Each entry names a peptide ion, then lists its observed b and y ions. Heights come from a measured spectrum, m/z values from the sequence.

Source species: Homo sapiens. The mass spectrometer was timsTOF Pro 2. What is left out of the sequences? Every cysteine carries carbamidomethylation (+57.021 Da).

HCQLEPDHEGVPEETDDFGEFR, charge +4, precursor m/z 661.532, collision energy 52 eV
<peaks>
> 298.097 34 <b2>
> 322.187 39 <y2>
> 383.171 46 <b6 2+>
> 426.155 34 <b3>
> 451.230 60 <y3>
> 508.251 47 <y4>
> 509.214 62 <b8 2+>
> 539.240 37 <b4>
> 573.735 51 <b9 2+>
> 602.246 50 <b10 2+>
> 651.780 44 <b11 2+>
> 655.320 100 <y5>
> 668.282 23 <b5>
> 764.828 82 <b13 2+>
> 765.335 30 <b6>
> 770.347 77 <y6>
> 880.362 56 <b7>
> 885.374 39 <y7>
> 986.421 35 <y8>
> 1115.464 6 <y9>
> 1146.463 7 <b9>
> 1203.485 20 <b10>
> 1302.553 16 <b11>
</peaks>

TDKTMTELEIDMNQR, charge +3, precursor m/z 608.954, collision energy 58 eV
<peaks>
> 175.119 16 <y1>
> 217.082 15 <b2>
> 303.178 13 <y2>
> 345.177 20 <b3>
> 417.220 8 <y3>
> 446.225 23 <b4>
> 548.261 84 <y4>
> 577.265 18 <b5>
> 663.288 100 <y5>
> 678.313 12 <b6>
> 776.372 77 <y6>
> 807.355 20 <b7>
> 905.415 25 <y7>
> 920.439 13 <b8>
> 1018.499 16 <y8>
> 1049.482 8 <b9>
</peaks>

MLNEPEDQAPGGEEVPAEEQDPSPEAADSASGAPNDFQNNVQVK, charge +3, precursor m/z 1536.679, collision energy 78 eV
<peaks>
> 359.175 100 <b3>
> 374.240 90 <y3>
> 473.308 64 <y4>
> 488.217 69 <b4>
> 587.351 58 <y5>
> 687.344 70 <y12 2+>
> 701.394 51 <y6>
> 759.371 81 <y14 2+>
> 829.340 61 <b7>
> 829.453 28 <y7>
> 957.398 45 <b8>
> 976.521 48 <y8>
> 1028.435 90 <b9>
> 1031.477 55 <y20 2+>
> 1080.004 67 <y21 2+>
> 1172.046 53 <y23 2+>
> 1239.531 9 <b12>
> 1302.644 43 <y11>
> 1358.110 47 <y26 2+>
> 1368.574 43 <b13>
> 1373.681 21 <y12>
> 1422.631 66 <y27 2+>
> 1430.702 37 <y13>
> 1497.616 23 <b14>
> 1506.676 44 <y29 2+>
> 1517.734 51 <y14>
> 1588.771 10 <y15>
> 1596.685 72 <b15>
> 1675.803 54 <y16>
> 1713.764 39 <y33 2+>
> 1764.775 42 <b17>
> 1790.801 51 <y35 2+>
> 1790.830 28 <y17>
> 1826.319 45 <y36 2+>
> 1861.868 31 <y18>
> 1932.905 55 <y19>
> 1947.862 53 <y38 2+>
</peaks>

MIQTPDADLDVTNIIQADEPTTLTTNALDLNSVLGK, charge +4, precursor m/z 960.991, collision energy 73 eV
<peaks>
> 317.218 54 <y3>
> 416.287 98 <y4>
> 474.238 76 <b4>
> 503.319 100 <y5>
> 617.362 98 <y6>
> 730.446 93 <y7>
> 958.557 91 <y9>
> 1029.594 74 <y10>
> 1100.493 44 <b10>
> 1199.561 35 <b11>
> 1345.732 54 <y13>
> 1458.816 69 <y14>
> 1559.864 24 <y15>
> 1798.912 74 <y34 2+>
</peaks>

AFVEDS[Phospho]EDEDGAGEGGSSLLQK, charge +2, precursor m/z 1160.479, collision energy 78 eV
<peaks>
> 219.113 48 <b2>
> 275.171 35 <y2>
> 318.181 100 <b3>
> 388.255 91 <y3>
> 447.224 35 <b4>
> 501.340 53 <y4>
> 562.251 12 <b5>
> 588.372 91 <y5>
> 675.404 42 <y6>
> 732.425 51 <y7>
> 789.446 53 <y8>
> 918.489 37 <y9>
> 973.319 27 <b8>
> 975.511 49 <y10>
> 1046.548 49 <y11>
> 1102.361 55 <b9>
> 1103.569 38 <y12>
> 1217.388 89 <b10>
> 1218.596 33 <y13>
> 1345.447 30 <b12>
> 1347.639 8 <y14>
> 1402.468 33 <b13>
> 1462.666 19 <y15>
> 1531.511 12 <b14>
> 1588.532 6 <b15>
> 1591.708 6 <y16>
> 1732.586 23 <b17>
> 1758.707 8 <y17>
> 1873.734 6 <y18>
> 1932.702 6 <b19>
</peaks>

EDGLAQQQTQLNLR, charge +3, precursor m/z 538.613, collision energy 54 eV
<peaks>
> 175.119 32 <y1>
> 245.077 40 <b2>
> 288.203 49 <y2>
> 302.098 61 <b3>
> 402.246 40 <y3>
> 486.219 23 <b5>
> 515.330 100 <y4>
> 614.278 19 <b6>
> 643.389 85 <y5>
> 744.436 68 <y6>
> 872.495 29 <y7>
> 1000.553 31 <y8>
</peaks>

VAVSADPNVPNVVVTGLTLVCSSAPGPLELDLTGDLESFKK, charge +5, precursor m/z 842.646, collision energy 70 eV
<peaks>
> 270.181 100 <b3>
> 275.208 80 <y2>
> 357.213 94 <b4>
> 422.276 82 <y3>
> 428.250 77 <b5>
> 462.245 64 <y8 2+>
> 509.308 91 <y4>
> 543.277 22 <b6>
> 569.311 27 <y10 2+>
> 638.351 38 <y5>
> 640.330 66 <b7>
> 751.435 53 <y6>
> 754.373 69 <b8>
> 852.956 55 <y15 2+>
> 853.441 94 <b9>
> 866.462 41 <y7>
> 923.483 31 <y8>
> 929.993 66 <y17 2+>
> 950.494 36 <b10>
> 965.512 49 <y18 2+>
> 1024.531 20 <y9>
> 1064.537 68 <b11>
> 1137.615 20 <y10>
> 1163.605 22 <b12>
> 1252.642 55 <y11>
> 1262.674 54 <b13>
> 1345.702 48 <y25 2+>
> 1365.726 48 <y12>
> 1424.736 63 <y27 2+>
> 1494.769 22 <y13>
> 1607.853 86 <y14>
> 1761.927 91 <y16>
> 1858.980 11 <y17>
> 1930.017 24 <y18>
</peaks>

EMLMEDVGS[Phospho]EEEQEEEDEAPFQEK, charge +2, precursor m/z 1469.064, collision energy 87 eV
<peaks>
> 261.090 40 <b2>
> 276.155 13 <y2>
> 374.174 42 <b3>
> 404.214 12 <y3>
> 505.215 10 <b4>
> 551.282 12 <y4>
> 634.258 14 <b5>
> 648.335 100 <y5>
> 719.372 29 <y6>
> 749.284 21 <b6>
> 848.353 8 <b7>
> 848.415 20 <y7>
> 905.374 8 <b8>
> 963.442 12 <y8>
> 1092.484 11 <y9>
> 1201.415 6 <b10>
> 1221.527 10 <y10>
> 1330.458 6 <b11>
> 1350.570 5 <y11>
> 1459.500 4 <b12>
> 1478.628 4 <y12>
> 1587.559 5 <b13>
> 1607.671 9 <y13>
> 1716.602 4 <b14>
> 1736.713 8 <y14>
> 1845.644 6 <b15>
> 1974.687 7 <b16>
</peaks>

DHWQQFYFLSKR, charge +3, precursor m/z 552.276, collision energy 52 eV
<peaks>
> 175.119 10 <y1>
> 253.093 100 <b2>
> 284.119 12 <b4 2+>
> 303.214 4 <y2>
> 390.246 16 <y3>
> 439.172 54 <b3>
> 503.214 10 <b7 2+>
> 503.330 33 <y4>
> 567.231 29 <b4>
> 650.398 31 <y5>
> 695.290 23 <b5>
> 813.462 38 <y6>
> 842.358 10 <b6>
> 960.530 11 <y7>
> 1005.421 6 <b7>
> 1088.589 4 <y8>
> 1216.647 1 <y9>
</peaks>